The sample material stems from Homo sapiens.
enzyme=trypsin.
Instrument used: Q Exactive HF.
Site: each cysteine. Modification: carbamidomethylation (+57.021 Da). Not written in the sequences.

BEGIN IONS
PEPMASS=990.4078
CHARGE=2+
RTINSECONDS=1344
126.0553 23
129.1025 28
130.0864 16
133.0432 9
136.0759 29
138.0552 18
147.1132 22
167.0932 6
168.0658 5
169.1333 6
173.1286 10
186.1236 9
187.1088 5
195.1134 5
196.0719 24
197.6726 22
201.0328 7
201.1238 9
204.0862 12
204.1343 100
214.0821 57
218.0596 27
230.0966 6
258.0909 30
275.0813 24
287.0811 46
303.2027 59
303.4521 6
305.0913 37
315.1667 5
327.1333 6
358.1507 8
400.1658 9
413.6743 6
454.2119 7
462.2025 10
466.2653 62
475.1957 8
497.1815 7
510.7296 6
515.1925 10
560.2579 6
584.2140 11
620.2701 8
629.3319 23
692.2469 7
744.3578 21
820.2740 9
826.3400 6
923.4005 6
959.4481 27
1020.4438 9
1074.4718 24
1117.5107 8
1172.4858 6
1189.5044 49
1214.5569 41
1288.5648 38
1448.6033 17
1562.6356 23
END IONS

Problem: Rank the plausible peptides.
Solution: GCSLNCVDDSQDYYVGK (99%)

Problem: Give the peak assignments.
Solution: 129.10 is y1-H2O | 130.09 is y1-NH3 | 133.04 is immonium C(cam) | 136.08 is immonium Y | 147.11 is y1 | 173.13 is int. SL-CO | 186.12 is y2-H2O | 187.11 is y2-NH3 | 201.12 is int. SL | 204.13 is y2 | 218.06 is b2 | 275.08 is int. NC | 287.08 is b3-H2O | 303.20 is y3 | 305.09 is b3 | 315.17 is int. SLN | 327.13 is int. YY | 400.17 is b4-H2O | 466.27 is y4 | 475.20 is int. CSLN | 515.19 is b5-NH3 | 629.33 is y5 | 692.25 is b6 | 744.36 is y6 | 959.45 is y8 | 1074.47 is y9 | 1172.49 is y10-NH3 | 1189.50 is y10 | 1288.56 is y11 | 1448.60 is y12 | 1562.64 is y13

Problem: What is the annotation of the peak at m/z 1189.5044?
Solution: What appears at m/z 1189.5044 is y10, namely the last 10 residues (DDSQDYYVGK), charge 1+.